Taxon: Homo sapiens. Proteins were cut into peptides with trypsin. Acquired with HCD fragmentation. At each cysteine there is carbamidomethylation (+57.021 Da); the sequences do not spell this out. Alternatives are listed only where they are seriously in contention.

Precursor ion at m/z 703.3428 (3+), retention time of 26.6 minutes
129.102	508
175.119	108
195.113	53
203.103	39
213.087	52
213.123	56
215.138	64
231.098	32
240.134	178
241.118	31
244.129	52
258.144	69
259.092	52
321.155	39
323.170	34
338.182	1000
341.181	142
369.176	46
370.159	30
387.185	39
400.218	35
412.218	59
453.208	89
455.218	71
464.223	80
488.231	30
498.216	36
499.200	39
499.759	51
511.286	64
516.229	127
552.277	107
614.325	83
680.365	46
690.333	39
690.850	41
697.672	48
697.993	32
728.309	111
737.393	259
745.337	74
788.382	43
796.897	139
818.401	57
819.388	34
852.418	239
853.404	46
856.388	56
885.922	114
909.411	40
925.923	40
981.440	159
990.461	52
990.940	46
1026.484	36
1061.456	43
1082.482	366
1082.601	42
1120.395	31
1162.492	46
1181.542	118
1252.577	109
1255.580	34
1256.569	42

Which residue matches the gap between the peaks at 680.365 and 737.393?
Delta = 57.028; match: glycine (G) (residue mass 57.021).

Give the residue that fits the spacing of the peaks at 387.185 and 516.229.
The distance between the peaks is 129.044, which fits the residue mass of glutamate (E), 129.043.

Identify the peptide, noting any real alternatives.
KEEEPDKAVTEDGKVDYR (confident)

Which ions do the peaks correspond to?
y1 = 175.119 | y2 = 338.182 | y3 = 453.208 | y4 = 552.277 | y5 = 680.365 | y6 = 737.393 | y7 = 852.418 | y14 2+ = 796.897 | y17 2+ = 990.461 | b2 = 258.144 | b3 = 387.185 | b4 = 516.229 | b6 = 728.309 | b8 2+ = 464.223 | b16 2+ = 885.922 | y2-NH3 = 321.155 | y14-NH3 2+ = 788.382 | b2-H2O = 240.134 | b2-NH3 = 241.118 | b3-H2O = 369.176 | b3-NH3 = 370.159 | b4-H2O = 498.216 | b4-NH3 = 499.200 | b8-H2O 2+ = 455.218 | a4 = 488.231 | precursor-NH3 3+ = 697.672 | int(TE-CO) = 203.103 | int(PD) = 213.087 | int(TE) = 231.098 | int(DK) = 244.129 | int(EE) = 259.092 | int(PDK) = 341.181 | int(DGKV) = 400.218 | int(PDKA) = 412.218 | int(PDKAV) = 511.286

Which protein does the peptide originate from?
Pre-mRNA-splicing factor ATP-dependent RNA helicase PRP16 (DHX38, Q92620), residues 483 to 500.

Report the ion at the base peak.
m/z 338.182 = y2; the last 2 residues (YR), charge 1+.

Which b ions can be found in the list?
b2, b3, b4, b6, b8 and b16.